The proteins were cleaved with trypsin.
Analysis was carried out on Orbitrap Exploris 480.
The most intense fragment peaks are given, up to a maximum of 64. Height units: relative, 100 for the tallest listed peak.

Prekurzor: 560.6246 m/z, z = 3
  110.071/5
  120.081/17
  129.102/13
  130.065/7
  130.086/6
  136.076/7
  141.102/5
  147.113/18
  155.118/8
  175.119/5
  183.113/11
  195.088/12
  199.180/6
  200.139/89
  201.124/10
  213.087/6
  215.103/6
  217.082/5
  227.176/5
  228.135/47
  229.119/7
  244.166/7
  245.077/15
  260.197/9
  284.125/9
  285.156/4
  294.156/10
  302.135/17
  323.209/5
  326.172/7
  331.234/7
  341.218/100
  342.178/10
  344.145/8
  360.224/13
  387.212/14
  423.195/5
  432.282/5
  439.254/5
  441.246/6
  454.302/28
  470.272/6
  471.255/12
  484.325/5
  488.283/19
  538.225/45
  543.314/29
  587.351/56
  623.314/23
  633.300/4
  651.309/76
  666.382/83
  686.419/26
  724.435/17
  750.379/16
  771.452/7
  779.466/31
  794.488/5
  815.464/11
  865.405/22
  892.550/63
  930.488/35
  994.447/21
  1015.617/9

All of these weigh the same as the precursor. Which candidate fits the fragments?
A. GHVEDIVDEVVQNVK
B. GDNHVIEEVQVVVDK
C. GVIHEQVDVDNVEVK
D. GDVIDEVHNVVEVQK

The answer is GHVEDIVDEVVQNVK, option A. b and y ions matched: 15 for A, 1 for B, 1 for C and 3 for D.

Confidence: 99%
Peak identities: 110.071 -> immonium H; 129.102 -> y1-H2O; 130.086 -> y1-NH3; 147.113 -> y1; 195.088 -> b2; 294.156 -> b3; 342.178 -> internal VQN; 344.145 -> internal VED; 360.224 -> y3; 423.195 -> b4; 441.246 -> internal VVQN; 470.272 -> y4-H2O; 471.255 -> y4-NH3; 488.283 -> y4; 538.225 -> b5; 587.351 -> y5; 623.314 -> a6; 633.300 -> b6-H2O; 651.309 -> b6; 686.419 -> y6; 750.379 -> b7; 815.464 -> y7; 865.405 -> b8; 930.488 -> y8; 994.447 -> b9
Apparently also in the isolation window: NILIPDLPPK [z=2] - 228.135 -> b2; 244.166 -> y2; 341.218 -> b3; 454.302 -> b4; 666.382 -> b6; 779.466 -> b7; 892.550 -> y8